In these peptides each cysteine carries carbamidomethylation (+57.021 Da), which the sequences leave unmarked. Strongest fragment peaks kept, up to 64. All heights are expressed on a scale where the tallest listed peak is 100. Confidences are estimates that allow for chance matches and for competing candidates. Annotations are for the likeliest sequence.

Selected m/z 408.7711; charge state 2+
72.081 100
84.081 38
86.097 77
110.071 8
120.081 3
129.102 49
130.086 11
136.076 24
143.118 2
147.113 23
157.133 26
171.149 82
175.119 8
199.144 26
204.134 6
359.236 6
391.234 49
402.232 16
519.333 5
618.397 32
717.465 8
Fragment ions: 72.081 imm(V) | 84.081 imm(K-NH3) | 120.081 imm(F) | 129.102 y1-H2O | 130.086 y1-NH3 | 147.113 y1 | 171.149 a2 | 199.144 b2 | 359.236 y6++ | 391.234 y3 | 519.333 y4 | 618.397 y5 | 717.465 y6
Peptide: VVVKPFK (prob. 0.99)
Modifications: none; Precursor mass error: +0.9 ppm; Intensity explained: 72%; Backbone bonds with an ion: 5 of 6; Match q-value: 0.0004; Protein match: Enzyme (yciI, Q88EG3); Protein's organism: Pseudomonas putida; Observed mass: 815.528 Da; Order taken from the database: P5-F6

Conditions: Species of origin: Pseudomonas putida KT2440. Sample details: strain: PaW85 (KT2440 isogenic); material: whole cells; genotype: rluA deletion; medium: M9 glucose + casamino acids; time: mid-log phase. The proteins had been digested by trypsin. The mass spectrometer was LTQ Orbitrap XL.